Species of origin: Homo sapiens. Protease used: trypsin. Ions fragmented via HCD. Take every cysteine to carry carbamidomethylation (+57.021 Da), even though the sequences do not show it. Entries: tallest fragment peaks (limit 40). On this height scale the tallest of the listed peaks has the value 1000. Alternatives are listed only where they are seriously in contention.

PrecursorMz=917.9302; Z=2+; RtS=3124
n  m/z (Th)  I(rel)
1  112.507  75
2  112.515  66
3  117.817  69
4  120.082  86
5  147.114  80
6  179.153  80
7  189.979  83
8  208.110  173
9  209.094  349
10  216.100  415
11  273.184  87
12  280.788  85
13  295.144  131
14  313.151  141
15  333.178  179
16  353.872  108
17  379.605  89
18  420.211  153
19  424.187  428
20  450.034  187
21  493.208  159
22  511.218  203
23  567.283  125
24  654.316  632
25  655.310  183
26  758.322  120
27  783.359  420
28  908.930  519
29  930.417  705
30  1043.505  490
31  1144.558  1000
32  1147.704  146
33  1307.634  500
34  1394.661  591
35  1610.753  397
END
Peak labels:
147.114: y1
333.178: y3
420.211: y4
567.283: y5
654.316: y6
783.359: y7
930.417: y8
1043.505: y9
1144.558: y10
1307.634: y11
1394.661: y12
313.151: b3
208.110: b2-H2O
209.094: b2-NH3
295.144: b3-H2O
424.187: b4-NH3
511.218: b5-NH3
908.930: prec-H2O++
216.100: int. SQ
120.082: F immonium
Ranking: {"QPSQSYTLFESFSGEK": 0.99}
Mods: none; Precursor mass error: +2.0 ppm; Matched intensity: 79%; Bond coverage: 12 of 15; Source protein: Oncostatin-M-specific receptor subunit beta (OSMR, Q99650); Neutral mass: 1833.846 Da; Residues the ladder does not order: Q1-S3, G14-E15